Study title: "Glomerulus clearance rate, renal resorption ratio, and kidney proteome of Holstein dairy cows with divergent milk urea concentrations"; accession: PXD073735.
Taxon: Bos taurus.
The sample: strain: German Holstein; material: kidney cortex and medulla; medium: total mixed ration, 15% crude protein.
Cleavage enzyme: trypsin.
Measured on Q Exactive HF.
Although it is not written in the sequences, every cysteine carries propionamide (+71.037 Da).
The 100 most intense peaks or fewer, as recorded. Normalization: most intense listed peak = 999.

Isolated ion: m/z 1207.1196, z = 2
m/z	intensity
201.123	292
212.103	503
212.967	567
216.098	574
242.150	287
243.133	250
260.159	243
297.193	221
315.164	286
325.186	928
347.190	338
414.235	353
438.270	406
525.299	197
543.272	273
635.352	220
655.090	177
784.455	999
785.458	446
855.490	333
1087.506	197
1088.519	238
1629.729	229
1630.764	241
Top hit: SLNVEPDGTGLTCSLAPNILSQL
Estimated confidence: 0.90
Mods: only the fixed ones
Elemental formula: C103H173N27O37S
Precursor error: +1.7 ppm
Intensity explained: 76%
Backbone bonds with an ion: 8 of 22
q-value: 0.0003
Taxon: Bos taurus
Residues the ladder does not order: S1-L2, P6-L15, P17-L20, Q22-L23
Fragment matches: 784.46 y7 | 325.19 internal PNI | 216.10 internal SQ | 212.10 internal PN | 785.46 y7 isotope | 438.27 internal PNIL | 414.24 b4 | 347.19 y3 | 855.49 y8 | 201.12 b2 | 242.15 y2-H2O | 315.16 b3 | 543.27 b5 | 243.13 y2-NH3 | 260.16 y2 | 525.30 internal PNILS